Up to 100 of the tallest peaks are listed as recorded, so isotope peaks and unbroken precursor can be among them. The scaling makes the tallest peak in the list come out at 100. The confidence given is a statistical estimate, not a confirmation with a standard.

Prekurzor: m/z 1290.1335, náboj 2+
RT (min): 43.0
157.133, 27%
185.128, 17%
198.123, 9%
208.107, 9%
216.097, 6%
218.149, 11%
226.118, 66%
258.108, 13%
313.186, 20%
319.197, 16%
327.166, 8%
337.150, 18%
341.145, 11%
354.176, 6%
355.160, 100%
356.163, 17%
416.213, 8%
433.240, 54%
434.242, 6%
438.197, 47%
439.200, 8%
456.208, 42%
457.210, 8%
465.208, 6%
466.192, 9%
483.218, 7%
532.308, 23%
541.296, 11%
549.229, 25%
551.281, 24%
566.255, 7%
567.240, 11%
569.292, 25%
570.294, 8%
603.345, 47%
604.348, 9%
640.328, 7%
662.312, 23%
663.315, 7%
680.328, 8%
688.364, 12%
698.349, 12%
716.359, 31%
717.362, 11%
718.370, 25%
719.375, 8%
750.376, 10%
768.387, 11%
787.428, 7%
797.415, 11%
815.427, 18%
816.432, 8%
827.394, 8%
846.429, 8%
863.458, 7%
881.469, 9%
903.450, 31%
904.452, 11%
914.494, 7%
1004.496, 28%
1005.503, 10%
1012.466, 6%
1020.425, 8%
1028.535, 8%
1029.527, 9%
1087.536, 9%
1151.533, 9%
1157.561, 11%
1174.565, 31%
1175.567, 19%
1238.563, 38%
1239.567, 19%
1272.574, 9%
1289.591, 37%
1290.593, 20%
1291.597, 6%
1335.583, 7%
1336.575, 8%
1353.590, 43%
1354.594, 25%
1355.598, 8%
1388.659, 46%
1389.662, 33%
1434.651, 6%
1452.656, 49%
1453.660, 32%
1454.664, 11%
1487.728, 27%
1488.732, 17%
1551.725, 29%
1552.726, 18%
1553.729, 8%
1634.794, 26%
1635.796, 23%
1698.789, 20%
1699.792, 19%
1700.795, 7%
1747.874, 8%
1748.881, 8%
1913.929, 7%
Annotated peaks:
a2	157.133
b2	185.128
int QP-CO	198.123
int NT	216.097
y2	218.149
int QP	226.118
int QE	258.108
b3	313.186
y3	319.197
int PQE-H2O	337.150
int QPQ	354.176
int PQE	355.160
int PQE isotope	356.163
y4-NH3	416.213
y4	433.240
y4 isotope	434.242
int PQET	456.208
int PQET isotope	457.210
int QPQE	483.218
y5	532.308
int PQETL	569.292
int PQETL isotope	570.294
y6	603.345
y6 isotope	604.348
int PQETLF	716.359
int PQETLF isotope	717.362
y7	718.370
y7 isotope	719.375
b7-H2O	750.376
b7	768.387
y8	846.429
b8-H2O	863.458
b8	881.469
y9	903.450
y9 isotope	904.452
y10	1004.496
y10 isotope	1005.503
b9	1028.535
y11-CH4SO	1087.536
y11	1151.533
y12-CH4SO	1174.565
y12-CH4SO isotope	1175.567
y12	1238.563
y12 isotope	1239.567
y13-CH4SO	1289.591
y13-CH4SO isotope	1290.593
y13-CH4SO 2nd isotope	1291.597
y13-H2O	1335.583
y13-NH3	1336.575
y13	1353.590
y13 isotope	1354.594
y13 2nd isotope	1355.598
y14-CH4SO	1388.659
y14-CH4SO isotope	1389.662
y14-H2O	1434.651
y14	1452.656
y14 isotope	1453.660
y14 2nd isotope	1454.664
y15-CH4SO	1487.728
y15-CH4SO isotope	1488.732
y15	1551.725
y15 isotope	1552.726
y15 2nd isotope	1553.729
y16-CH4SO	1634.794
y16-CH4SO isotope	1635.796
y16	1698.789
y16 isotope	1699.792
y16 2nd isotope	1700.795
y17-CH4SO	1747.874
y17-CH4SO isotope	1748.881
Peptide call: AIQPQETLFVVDSM(ox)TGQDAVNTAK
Estimated confidence: 99%
Other candidates: none in contention
Elemental formula: C110H179N29O40S
Error: -2.3 ppm
Explained intensity: 80%
Bond coverage: 18 of 23
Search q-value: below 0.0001
Protein: Signal recognition particle protein (ffh, A5FNE4)
Measured neutral mass: 2578.252 Da

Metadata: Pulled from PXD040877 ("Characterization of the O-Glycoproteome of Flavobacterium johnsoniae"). The material is from Flavobacterium johnsoniae UW101. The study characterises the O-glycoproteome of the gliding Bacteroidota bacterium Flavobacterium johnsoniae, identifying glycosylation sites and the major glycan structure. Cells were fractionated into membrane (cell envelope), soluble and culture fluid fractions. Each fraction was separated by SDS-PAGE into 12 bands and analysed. Sample conditions: strain: UW101; extract: SDS-PAGE gel bands, trypsin digest. Digestion of the proteins employed trypsin. Instrument | Orbitrap Fusion Lumos.